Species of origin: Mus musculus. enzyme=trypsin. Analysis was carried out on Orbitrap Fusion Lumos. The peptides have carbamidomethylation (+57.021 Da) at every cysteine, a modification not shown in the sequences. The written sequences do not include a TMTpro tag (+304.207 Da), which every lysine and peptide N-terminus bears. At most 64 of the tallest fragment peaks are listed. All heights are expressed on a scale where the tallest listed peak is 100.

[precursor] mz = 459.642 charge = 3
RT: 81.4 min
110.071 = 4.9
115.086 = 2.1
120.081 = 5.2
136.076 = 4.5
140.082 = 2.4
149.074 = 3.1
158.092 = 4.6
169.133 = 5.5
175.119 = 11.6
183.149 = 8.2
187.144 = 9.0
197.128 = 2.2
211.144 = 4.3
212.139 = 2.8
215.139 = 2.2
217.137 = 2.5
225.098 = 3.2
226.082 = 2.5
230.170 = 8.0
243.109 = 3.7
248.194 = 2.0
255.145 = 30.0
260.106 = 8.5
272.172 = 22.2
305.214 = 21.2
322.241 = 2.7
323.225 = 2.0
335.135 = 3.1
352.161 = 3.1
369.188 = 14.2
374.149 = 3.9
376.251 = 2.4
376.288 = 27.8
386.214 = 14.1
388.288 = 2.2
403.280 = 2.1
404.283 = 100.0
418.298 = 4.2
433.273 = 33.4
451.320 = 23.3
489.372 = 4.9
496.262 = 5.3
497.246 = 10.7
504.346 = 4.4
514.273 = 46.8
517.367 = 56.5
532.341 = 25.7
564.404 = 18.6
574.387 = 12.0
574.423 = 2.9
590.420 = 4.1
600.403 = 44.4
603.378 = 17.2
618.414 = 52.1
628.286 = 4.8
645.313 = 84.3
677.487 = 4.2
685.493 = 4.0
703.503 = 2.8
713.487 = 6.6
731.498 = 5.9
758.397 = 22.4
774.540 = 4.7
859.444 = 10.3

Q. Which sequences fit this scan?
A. QVAPLLK
Match probability: 99%
Not ruled out: nothing close

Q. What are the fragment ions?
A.
- cleaved tag, 305.214
- b1, 433.273
- y1, 451.320
- a2, 504.346
- b2, 532.341
- y2, 564.404
- b3, 603.378
- y3, 677.487
- y4, 774.540

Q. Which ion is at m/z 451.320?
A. That's y1 at m/z 451.320, in other words the last residue (K), charge 1+.

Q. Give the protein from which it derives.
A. Homeobox protein cut-like 1 (Cux1, P53564), residues 52 to 58.

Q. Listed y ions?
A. y1, y2, y3 and y4.